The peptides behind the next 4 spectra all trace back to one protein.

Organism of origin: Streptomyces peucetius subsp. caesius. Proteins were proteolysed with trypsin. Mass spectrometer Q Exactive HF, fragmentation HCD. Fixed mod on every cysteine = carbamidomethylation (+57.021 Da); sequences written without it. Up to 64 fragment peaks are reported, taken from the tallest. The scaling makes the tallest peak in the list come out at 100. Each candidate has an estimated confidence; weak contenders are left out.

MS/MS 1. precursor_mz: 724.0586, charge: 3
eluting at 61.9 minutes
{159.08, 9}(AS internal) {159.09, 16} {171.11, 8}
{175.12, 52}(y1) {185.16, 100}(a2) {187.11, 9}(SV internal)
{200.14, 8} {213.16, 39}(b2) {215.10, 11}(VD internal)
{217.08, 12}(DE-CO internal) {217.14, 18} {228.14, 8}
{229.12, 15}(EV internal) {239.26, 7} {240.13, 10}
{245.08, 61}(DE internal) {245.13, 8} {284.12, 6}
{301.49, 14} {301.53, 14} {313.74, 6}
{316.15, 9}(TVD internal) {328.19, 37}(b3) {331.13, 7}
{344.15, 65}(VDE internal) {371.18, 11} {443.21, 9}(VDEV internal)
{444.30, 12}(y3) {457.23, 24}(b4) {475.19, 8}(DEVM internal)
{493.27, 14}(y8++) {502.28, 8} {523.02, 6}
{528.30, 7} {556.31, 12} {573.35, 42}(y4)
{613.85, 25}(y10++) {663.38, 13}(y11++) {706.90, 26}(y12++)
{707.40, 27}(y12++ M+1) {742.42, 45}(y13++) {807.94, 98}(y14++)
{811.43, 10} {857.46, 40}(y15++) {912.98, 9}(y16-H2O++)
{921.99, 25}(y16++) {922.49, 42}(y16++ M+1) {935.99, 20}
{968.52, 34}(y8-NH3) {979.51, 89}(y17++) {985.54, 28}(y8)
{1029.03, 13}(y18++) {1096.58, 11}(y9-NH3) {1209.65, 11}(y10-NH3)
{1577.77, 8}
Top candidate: LVDEVMASVLQPTVDELRR
How sure: 99%
Alternative assignments: none

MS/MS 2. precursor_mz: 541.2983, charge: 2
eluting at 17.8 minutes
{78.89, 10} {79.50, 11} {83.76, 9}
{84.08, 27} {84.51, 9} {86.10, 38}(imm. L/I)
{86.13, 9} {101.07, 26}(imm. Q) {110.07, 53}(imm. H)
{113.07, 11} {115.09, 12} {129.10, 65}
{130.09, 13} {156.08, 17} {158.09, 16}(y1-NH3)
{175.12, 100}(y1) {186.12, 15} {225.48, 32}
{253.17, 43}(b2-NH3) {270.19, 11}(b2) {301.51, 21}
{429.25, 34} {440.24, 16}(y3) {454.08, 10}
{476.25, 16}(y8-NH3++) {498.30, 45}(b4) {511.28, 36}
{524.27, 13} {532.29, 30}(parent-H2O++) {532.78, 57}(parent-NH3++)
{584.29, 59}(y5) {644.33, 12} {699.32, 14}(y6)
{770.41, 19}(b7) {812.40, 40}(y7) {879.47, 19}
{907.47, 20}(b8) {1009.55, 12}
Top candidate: IRLDGSQHR
How sure: 99%
Alternative assignments: none

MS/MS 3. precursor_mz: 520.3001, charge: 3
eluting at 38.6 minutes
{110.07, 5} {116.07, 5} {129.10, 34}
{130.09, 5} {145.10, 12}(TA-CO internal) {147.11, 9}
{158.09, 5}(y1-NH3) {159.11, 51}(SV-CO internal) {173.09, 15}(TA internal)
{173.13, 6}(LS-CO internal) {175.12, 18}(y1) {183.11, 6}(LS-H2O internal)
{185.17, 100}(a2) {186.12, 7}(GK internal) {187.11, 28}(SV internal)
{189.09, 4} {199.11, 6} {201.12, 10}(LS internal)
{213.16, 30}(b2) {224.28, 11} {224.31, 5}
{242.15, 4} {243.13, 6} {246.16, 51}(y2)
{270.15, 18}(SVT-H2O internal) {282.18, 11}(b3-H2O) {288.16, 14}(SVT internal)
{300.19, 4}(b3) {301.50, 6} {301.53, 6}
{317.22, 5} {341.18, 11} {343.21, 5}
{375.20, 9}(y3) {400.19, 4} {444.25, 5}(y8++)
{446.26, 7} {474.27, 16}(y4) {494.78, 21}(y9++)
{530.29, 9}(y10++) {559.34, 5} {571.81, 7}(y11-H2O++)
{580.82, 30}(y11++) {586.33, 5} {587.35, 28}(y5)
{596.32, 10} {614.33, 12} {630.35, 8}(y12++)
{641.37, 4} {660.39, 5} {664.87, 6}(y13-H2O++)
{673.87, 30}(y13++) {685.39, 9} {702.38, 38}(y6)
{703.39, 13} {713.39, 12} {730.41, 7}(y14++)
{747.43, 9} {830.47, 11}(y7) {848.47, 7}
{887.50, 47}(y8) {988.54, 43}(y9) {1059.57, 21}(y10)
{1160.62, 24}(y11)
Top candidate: VLSVTATGKDLVEAR
How sure: 99%
Alternative assignments: none

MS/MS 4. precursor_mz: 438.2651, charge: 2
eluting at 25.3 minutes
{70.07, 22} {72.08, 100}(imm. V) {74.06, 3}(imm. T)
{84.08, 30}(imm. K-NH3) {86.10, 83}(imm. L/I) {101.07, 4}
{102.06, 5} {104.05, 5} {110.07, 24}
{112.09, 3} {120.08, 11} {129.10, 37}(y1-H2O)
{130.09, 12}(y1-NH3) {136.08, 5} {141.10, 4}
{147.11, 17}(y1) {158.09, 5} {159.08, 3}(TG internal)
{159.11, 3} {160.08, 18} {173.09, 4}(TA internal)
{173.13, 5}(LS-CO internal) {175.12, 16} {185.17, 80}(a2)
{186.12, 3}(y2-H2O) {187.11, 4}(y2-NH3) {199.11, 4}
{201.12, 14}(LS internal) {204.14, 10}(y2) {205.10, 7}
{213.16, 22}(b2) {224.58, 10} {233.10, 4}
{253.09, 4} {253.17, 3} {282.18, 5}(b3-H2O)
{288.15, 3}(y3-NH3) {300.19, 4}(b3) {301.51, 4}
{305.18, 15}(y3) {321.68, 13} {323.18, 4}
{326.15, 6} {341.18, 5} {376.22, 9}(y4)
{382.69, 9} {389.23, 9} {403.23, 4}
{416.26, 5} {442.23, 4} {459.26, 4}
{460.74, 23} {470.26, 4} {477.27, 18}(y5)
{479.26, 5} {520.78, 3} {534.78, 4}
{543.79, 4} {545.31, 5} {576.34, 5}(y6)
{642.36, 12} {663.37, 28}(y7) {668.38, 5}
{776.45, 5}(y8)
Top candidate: VLSVTATGK
How sure: 99%
Alternative assignments: none

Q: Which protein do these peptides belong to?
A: Phosphoribosylamine--glycine ligase (purD, A0ABY6IAW5).

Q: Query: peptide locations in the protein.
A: LVDEVMASVLQPTVDELRR (231-249), VLSVTATGK (374-382), VLSVTATGKDLVEAR (374-388), IRLDGSQHR (398-406).

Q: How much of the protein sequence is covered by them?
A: Sequence coverage is 10% (43 of 416 residues).